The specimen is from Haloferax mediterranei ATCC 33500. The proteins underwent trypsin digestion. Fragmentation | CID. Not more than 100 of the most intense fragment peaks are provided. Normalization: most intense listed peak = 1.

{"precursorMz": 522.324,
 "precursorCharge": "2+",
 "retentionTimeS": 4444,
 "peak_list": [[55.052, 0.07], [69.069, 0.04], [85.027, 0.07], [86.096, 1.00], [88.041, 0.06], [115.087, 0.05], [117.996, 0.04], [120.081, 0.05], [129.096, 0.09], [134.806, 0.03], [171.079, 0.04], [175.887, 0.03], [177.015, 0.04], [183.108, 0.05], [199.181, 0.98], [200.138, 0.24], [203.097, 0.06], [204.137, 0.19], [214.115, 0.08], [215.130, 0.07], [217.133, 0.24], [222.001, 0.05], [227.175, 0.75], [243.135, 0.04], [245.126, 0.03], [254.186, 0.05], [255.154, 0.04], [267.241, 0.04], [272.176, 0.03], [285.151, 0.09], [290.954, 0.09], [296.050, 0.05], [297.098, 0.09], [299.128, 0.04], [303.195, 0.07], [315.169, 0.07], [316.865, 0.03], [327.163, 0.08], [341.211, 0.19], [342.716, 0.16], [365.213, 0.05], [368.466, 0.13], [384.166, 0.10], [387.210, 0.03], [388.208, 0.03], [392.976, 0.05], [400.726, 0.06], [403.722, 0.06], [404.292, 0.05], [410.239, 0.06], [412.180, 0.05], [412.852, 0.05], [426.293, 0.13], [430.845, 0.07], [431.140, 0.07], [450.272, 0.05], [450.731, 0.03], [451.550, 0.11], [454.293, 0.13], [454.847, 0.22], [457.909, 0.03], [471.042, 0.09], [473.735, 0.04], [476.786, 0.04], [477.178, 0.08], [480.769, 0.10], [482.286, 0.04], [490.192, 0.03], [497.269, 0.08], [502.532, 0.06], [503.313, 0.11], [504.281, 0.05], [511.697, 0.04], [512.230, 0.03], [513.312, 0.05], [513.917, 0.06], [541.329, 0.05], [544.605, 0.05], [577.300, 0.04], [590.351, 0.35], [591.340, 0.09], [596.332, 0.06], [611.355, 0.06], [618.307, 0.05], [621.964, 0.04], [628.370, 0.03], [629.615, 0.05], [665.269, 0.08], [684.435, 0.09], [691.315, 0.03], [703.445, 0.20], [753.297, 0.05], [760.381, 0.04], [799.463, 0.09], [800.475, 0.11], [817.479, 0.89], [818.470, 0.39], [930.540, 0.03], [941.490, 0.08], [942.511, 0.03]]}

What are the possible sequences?
LINISSIVGK 0.98

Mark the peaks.
86.10 = immonium L/I | 199.18 = a2 | 204.14 = y2 | 227.18 = b2 | 315.17 = int NIS | 400.73 = y8-NH3²⁺ | 503.31 = y5 | 513.31 = parent-H2O²⁺ | 541.33 = b5 | 590.35 = y6 | 628.37 = b6 | 703.45 = y7 | 799.46 = y8-H2O | 817.48 = y8

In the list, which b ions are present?
b2, b5 and b6.